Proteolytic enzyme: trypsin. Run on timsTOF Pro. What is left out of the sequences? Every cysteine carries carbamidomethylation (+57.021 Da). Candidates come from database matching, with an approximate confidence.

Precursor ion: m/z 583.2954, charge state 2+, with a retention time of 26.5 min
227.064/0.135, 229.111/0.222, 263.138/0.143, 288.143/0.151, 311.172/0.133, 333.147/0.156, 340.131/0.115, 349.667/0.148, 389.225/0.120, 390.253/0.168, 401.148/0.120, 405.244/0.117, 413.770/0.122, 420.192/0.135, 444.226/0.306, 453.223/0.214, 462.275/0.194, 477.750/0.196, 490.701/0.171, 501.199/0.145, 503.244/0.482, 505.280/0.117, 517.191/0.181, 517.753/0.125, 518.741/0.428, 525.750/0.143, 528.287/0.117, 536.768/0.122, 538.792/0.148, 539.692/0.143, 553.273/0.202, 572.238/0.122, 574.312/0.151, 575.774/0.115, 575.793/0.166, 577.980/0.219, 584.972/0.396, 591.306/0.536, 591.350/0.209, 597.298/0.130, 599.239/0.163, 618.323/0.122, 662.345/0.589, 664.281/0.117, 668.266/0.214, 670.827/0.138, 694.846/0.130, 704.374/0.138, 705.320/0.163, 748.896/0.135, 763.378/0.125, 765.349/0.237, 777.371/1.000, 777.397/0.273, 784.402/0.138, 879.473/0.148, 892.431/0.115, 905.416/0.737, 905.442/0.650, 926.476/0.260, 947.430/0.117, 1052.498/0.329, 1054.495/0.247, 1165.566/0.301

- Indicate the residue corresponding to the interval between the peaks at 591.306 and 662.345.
  Observed difference: 71.039. Matching residue: alanine (A). Residue mass: 71.037.

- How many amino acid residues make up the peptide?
  Peptide length = 10 residues.

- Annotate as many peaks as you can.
  591.306: y5
662.345: y6 +A
777.371: y7 +D
905.442: y8 +Q
453.223: y8 2+
1052.498: y9 +F
389.225: b3 +IFQ
517.753: y9-H2O 2+

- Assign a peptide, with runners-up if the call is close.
  IFQDASDTLR
Estimated confidence: 0.99

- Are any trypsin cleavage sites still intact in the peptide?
  No, none.

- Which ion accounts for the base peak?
  The peak at m/z 777.371 is y7: the last 7 residues (DASDTLR), charge 1+.

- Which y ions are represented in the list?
  y5, y6, y7, y8 and y9.